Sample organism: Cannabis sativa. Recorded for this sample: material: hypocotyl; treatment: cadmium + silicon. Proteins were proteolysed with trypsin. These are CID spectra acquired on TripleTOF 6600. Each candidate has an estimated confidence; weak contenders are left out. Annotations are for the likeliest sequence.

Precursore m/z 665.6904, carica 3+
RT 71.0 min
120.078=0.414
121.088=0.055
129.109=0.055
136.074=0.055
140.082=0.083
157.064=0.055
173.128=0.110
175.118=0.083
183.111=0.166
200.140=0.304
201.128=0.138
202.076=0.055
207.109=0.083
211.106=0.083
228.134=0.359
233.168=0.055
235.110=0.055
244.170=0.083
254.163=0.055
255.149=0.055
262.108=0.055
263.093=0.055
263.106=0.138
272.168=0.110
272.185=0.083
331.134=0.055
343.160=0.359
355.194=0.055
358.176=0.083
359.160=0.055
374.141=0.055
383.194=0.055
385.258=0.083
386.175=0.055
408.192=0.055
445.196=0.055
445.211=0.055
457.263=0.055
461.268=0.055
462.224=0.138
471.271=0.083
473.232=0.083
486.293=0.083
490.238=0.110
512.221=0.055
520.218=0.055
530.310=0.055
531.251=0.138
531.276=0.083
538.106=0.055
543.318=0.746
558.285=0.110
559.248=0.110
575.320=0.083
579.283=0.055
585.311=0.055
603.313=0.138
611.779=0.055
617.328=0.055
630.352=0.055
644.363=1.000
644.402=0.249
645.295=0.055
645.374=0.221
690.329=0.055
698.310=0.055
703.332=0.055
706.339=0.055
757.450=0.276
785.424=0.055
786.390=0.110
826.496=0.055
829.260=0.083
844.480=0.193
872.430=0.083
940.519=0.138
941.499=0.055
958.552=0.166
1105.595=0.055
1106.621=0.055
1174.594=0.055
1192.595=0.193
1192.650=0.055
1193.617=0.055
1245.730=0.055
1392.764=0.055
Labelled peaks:
| m/z | ion |
|---|---|
| 644.363 | y_6 |
| 543.318 | y_5 |
| 120.078 | F immonium |
| 228.134 | b_2 |
| 343.160 | b_3 |
| 200.140 | a_2 |
| 757.450 | y_7 |
| 844.480 | y_8 |
| 603.313 | b_5 |
| 940.519 | y_9-H2O |
| 272.168 | y_2 |
| 490.238 | b_4 |
| 786.390 | b_7-NH3 |
| 175.118 | y_1 |
| 211.106 | b_2-NH3 |
| 385.258 | y_3 |
| 575.320 | a_5 |
| 254.163 | y_2-H2O |
| 255.149 | y_2-NH3 |
| 585.311 | b_5-H2O |
| 785.424 | b_7-H2O |
| 941.499 | y_9-NH3 |
| 1105.595 | y_10 |
| 1192.650 | y_11 |
| 1392.764 | y_13 |
Candidate sequences:
- NLDFISLSFNSLTGTIPR (prob. 99%)
Modified residues: none
Molecular formula: C90H143N23O28
Monoisotopic mass: 1994.0473 Da
Matched intensity: 51%
Backbone bonds with an ion: 13 of 17
Observed mass: 1994.049 Da
Order not shown by the fragments: N1-L2, S6-L7, F9-N10, G14-T15